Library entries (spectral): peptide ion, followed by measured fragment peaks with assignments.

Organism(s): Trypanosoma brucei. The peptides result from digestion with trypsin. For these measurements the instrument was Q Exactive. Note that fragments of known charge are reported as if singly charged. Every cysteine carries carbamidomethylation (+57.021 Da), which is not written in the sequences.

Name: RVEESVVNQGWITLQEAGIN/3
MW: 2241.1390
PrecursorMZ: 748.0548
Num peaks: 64
101.071 12 immonium Q
102.056 12 immonium E
110.072 8
120.081 32
129.103 23
130.065 16
130.087 9
133.061 100 y(1)
136.076 31
143.118 14
147.113 12
159.092 62 immonium W
169.097 5
175.119 27
185.165 27
187.145 7
199.181 47
201.124 8
212.102 5
213.160 13
214.119 8
215.139 17
227.176 44
228.135 9 y(2)-H2O
242.151 15 AGI internal
243.109 10
243.134 10
246.144 5 y(2)
258.108 17 EAG internal
272.172 10
329.147 5 QEA internal
343.199 9 TLQ internal
403.209 7
446.272 11
472.241 7 TLQE internal
583.283 7 b(5)-H2O
601.288 12 b(5)
632.347 17
634.314 11 b(11)-NH3++
699.374 6 b(12)++
700.364 47 b(6)
795.407 21
799.431 59 b(7)
866.403 6
867.394 5
871.425 8
876.451 6
913.467 13 b(8)
914.482 7
924.451 14
977.501 5
1025.504 38
1041.522 17 b(9)
1052.473 17
1098.553 63 b(10)
1154.551 34
1217.572 20
1267.631 41 b(11)-NH3
1281.580 25
1284.638 28 b(11)
1397.696 6 b(12)
1480.745 6 b(13)-H2O
1493.718 38
1498.761 8 b(13)
How sure: very strong